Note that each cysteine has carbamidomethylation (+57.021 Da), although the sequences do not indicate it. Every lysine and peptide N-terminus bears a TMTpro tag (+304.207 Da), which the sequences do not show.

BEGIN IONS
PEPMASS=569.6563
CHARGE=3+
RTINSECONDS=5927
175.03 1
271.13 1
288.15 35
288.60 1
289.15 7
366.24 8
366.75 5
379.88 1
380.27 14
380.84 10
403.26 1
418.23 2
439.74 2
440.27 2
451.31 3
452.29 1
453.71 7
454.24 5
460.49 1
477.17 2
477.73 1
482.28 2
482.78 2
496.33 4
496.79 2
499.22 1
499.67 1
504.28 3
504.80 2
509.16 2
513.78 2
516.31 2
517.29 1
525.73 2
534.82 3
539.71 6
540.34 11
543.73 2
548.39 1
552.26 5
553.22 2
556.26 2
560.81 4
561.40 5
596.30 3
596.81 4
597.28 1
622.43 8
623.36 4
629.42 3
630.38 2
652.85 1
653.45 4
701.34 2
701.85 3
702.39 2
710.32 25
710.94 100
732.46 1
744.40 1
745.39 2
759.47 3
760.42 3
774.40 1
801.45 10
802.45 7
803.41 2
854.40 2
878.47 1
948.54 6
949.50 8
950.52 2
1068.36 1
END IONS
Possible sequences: {"IFGHFGDLLDLR": 0.99}
PTMs: only the fixed ones; Chemical formula: C74[13C]7H124N18[15N]2O20; Share of listed intensity explained: 31%; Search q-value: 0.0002; Organism: Streptomyces formicae; Neutral mass: 1705.947 Da; Order taken from the database: I1-G3, L9-D10, L11-R12
Ion assignments: 288.15 [y2] | 629.42 [y5] | 801.45 [y7] | 948.54 [y8] | 622.43 [b3] | 759.47 [b4] | 380.27 [b4^2] | 482.28 [b6^2] | 539.71 [b7^2] | 596.30 [b8^2] | 710.32 [b10^2] | 623.36 [b3 13C] | 630.38 [y5 13C]

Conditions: Material from Streptomyces formicae was analysed. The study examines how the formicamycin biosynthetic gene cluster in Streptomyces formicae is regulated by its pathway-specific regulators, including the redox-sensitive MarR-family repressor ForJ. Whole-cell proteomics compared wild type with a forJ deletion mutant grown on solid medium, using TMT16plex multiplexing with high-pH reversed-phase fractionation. Protein digestion was performed with trypsin. Spectra were recorded on Orbitrap Eclipse using CID fragmentation. Fragments were measured at unit resolution, so match them within 0.5 m/z.